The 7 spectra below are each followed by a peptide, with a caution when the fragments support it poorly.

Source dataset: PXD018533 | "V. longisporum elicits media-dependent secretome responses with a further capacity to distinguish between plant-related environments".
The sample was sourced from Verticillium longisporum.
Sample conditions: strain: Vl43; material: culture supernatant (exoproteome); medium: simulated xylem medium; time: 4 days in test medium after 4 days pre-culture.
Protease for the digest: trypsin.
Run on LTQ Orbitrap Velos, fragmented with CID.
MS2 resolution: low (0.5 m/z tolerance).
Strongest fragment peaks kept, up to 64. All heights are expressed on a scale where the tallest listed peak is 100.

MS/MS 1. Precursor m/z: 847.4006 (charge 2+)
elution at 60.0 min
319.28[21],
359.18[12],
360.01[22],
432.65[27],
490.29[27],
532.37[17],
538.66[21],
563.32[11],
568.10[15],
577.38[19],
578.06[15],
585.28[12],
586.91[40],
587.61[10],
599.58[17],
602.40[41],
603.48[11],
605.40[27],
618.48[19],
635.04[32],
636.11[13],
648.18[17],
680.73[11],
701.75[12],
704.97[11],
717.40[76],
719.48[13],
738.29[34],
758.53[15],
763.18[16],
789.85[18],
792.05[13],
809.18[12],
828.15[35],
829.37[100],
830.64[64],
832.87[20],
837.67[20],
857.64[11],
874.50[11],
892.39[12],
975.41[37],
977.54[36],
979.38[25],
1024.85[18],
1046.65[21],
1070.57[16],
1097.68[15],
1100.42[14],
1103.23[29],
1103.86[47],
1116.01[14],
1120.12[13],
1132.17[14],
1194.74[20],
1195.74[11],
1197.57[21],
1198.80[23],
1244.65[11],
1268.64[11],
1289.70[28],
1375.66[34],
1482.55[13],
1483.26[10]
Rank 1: FAWWGAEEN[+0.9840]GLLGSR
Estimated probability: 98%
Modifications: deamidation on N9 | Monoisotopic mass: 1692.7896 Da | Error: -1.8 ppm | Intensity explained: 31% | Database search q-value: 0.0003
Peak annotations:
319.28	y3
602.40	y6
717.40	y7
975.41	y9
1046.65	y10
1103.86	y11
1289.70	y12
738.29	y13^2
648.18	b5
719.48	b6
977.54	b8
1375.66	b12
1244.65	b11-H2O
563.32	a4
603.48	y6 M+1

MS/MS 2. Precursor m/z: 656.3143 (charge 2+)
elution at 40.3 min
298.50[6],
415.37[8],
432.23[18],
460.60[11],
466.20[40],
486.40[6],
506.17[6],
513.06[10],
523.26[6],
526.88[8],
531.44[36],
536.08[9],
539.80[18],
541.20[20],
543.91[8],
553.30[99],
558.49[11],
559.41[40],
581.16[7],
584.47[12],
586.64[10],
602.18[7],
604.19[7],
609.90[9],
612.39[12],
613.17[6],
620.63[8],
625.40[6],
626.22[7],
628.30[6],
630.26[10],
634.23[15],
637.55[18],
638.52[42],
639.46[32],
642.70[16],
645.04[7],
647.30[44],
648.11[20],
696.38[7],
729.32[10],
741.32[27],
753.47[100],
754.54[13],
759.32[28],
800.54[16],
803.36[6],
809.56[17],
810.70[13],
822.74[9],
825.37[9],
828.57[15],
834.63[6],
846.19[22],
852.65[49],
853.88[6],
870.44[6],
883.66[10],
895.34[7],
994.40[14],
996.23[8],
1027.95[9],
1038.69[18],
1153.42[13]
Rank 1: ASDWVTVSW[+31.9898]TK
Estimated probability: 90%
Modifications: dioxidation on W9 | Monoisotopic mass: 1310.6143 Da | Error: -0.2 ppm | Intensity explained: 48% | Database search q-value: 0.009 | From protein: Pectate lyase A like protein (HYQ45_012748, A0A8I3ALN1)
Peak annotations:
466.20	y3
553.30	y4
753.47	y6
852.65	y7
1038.69	y8
1153.42	y9
559.41	b5
759.32	b7
834.63	y7-H2O
541.20	b5-H2O
741.32	b7-H2O
828.57	b8-H2O
432.23	a4
647.30	precursor-H2O^2
754.54	y6 M+1

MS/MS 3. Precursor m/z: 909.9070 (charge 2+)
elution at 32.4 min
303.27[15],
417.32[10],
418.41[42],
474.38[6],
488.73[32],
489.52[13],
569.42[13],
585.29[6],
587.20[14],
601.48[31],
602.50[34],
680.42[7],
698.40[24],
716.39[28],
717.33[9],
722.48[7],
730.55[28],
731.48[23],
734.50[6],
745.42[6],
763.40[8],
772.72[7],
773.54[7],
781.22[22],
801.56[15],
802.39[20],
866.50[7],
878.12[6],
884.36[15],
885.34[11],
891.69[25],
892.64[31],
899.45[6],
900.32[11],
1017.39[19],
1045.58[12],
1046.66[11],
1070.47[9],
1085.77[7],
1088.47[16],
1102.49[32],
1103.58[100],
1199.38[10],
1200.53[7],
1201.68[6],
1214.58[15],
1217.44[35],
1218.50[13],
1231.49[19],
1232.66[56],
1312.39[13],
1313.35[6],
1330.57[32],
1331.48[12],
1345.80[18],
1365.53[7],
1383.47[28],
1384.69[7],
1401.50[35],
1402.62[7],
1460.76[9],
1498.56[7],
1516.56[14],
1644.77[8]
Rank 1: AGETDLEGEDAELAN[+0.9840]GAR
Estimated probability: 95%
Modifications: deamidation on N15 | Monoisotopic mass: 1817.7915 Da | Error: +4.4 ppm | Intensity explained: 58% | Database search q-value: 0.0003
Peak annotations:
303.27	y3
418.41	y4
602.50	y6
802.39	y8
1103.58	y11
1232.66	y12
1345.80	y13
1460.76	y14
474.38	b5
587.20	b6
716.39	b7
1017.39	b10
1088.47	b11
1217.44	b12
1330.57	b13
1401.50	b14
1516.56	b15
1644.77	b17
585.29	y6-NH3
899.45	y9-H2O
1214.58	y12-H2O
569.42	b6-H2O
698.40	b7-H2O
884.36	b9-H2O
1070.47	b11-H2O
1498.56	b15-H2O
745.42	a8
717.33	b7 M+1
1218.50	b12 M+1
1331.48	b13 M+1
1402.62	b14 M+1

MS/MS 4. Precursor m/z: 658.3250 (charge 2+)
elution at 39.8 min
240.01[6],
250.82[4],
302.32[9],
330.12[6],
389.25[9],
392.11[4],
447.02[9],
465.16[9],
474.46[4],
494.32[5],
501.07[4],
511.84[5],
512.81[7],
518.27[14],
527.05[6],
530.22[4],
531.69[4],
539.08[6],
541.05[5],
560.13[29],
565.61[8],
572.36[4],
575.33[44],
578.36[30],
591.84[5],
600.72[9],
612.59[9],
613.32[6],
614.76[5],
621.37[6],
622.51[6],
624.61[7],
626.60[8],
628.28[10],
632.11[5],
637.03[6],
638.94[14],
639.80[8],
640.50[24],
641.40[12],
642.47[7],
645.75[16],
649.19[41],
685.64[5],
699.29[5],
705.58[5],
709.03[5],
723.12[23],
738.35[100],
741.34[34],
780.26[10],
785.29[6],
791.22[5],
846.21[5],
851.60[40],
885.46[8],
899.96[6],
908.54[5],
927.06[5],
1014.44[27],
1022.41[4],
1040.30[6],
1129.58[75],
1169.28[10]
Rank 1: SVDYIYGELEK
Estimated probability: 99%
Modifications: none | Monoisotopic mass: 1314.6343 Da | Error: +0.8 ppm | Intensity explained: 54% | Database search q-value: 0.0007
Peak annotations:
389.25	y3
518.27	y4
575.33	y5
738.35	y6
851.60	y7
1014.44	y8
1129.58	y9
302.32	b3
465.16	b4
578.36	b5
741.34	b6
780.26	b7-H2O
1022.41	b9-H2O
649.19	precursor-H2O^2

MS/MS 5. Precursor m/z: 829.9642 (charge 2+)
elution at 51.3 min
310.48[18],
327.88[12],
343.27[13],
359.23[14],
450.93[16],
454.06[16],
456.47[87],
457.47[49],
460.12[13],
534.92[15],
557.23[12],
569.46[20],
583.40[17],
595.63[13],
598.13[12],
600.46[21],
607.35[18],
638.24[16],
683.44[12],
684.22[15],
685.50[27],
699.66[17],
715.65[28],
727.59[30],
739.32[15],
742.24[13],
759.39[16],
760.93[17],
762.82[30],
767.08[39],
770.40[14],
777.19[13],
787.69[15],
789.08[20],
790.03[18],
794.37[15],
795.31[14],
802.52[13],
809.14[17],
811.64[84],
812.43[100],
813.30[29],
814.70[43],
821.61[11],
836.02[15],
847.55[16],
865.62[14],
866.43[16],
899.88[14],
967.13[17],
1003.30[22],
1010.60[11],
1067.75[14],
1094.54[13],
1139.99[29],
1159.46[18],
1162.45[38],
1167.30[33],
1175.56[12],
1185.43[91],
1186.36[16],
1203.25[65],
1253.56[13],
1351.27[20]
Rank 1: SLVSISE[+14.0157]DGTSLPVIK
Estimated probability: 30%
Lower-ranked matches: SLVSISED[+14.0157]GTSLPVIK (5%)
Localization is not certain.
Peak annotations under the best match:
359.23	y3
456.47	y4
569.46	y5
814.70	y8
1159.46	y11
1003.30	b10
1185.43	b12-H2O
1186.36	b12-H2O M+1

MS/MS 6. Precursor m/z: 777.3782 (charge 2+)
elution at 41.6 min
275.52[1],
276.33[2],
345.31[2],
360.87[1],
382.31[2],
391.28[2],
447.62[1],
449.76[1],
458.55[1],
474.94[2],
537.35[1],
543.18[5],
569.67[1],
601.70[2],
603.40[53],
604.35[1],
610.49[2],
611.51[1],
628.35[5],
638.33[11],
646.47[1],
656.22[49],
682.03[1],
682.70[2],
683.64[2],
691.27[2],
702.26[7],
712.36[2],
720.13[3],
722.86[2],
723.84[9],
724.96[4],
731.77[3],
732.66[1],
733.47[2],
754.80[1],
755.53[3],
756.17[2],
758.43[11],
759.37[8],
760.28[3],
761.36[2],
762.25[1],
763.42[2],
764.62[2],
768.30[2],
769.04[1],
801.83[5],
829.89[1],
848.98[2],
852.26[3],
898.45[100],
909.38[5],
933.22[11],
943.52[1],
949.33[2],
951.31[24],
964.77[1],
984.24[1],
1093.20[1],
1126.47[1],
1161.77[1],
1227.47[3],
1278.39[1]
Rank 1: YYTDIPVVPN[+0.9840]DTR
Estimated probability: 95%
Modifications: deamidation on N10 | Monoisotopic mass: 1552.7409 Da | Error: +0.6 ppm | Intensity explained: 71% | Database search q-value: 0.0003
Peak annotations:
276.33	y2
391.28	y3
603.40	y5
702.26	y6
898.45	y8
1227.47	y11
543.18	b4
656.22	b5
852.26	b7
951.31	b8
638.33	b5-H2O
933.22	b8-H2O
628.35	a5
768.30	precursor-H2O^2
604.35	y5 M+1

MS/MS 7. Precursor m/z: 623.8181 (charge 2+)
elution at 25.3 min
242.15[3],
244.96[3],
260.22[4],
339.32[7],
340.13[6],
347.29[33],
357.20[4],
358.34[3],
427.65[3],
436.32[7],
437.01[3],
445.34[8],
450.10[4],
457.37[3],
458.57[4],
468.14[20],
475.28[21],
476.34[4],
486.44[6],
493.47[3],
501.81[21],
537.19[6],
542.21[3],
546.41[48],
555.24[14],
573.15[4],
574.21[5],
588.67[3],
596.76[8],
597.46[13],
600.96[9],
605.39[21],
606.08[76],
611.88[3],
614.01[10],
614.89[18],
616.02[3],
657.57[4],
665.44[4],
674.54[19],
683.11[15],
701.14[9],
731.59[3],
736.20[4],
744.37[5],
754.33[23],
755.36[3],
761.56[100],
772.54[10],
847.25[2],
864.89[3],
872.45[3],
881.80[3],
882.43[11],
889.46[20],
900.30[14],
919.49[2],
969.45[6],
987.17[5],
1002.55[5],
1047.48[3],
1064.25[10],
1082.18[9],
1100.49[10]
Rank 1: EDLQSQAQSLK
Estimated probability: 99%
Modifications: none | Monoisotopic mass: 1245.6201 Da | Error: +1.2 ppm | Intensity explained: 61% | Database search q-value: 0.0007
Peak annotations:
260.22	y2
347.29	y3
475.28	y4
546.41	y5
674.54	y6
761.56	y7
889.46	y8
445.34	y8^2
1002.55	y9
501.81	y9^2
244.96	b2
486.44	b4
573.15	b5
701.14	b6
772.54	b7
900.30	b8
1100.49	b10
242.15	y2-H2O
457.37	y4-H2O
468.14	b4-H2O
555.24	b5-H2O
754.33	b7-H2O
882.43	b8-H2O
969.45	b9-H2O
614.89	precursor-H2O^2
476.34	y4 M+1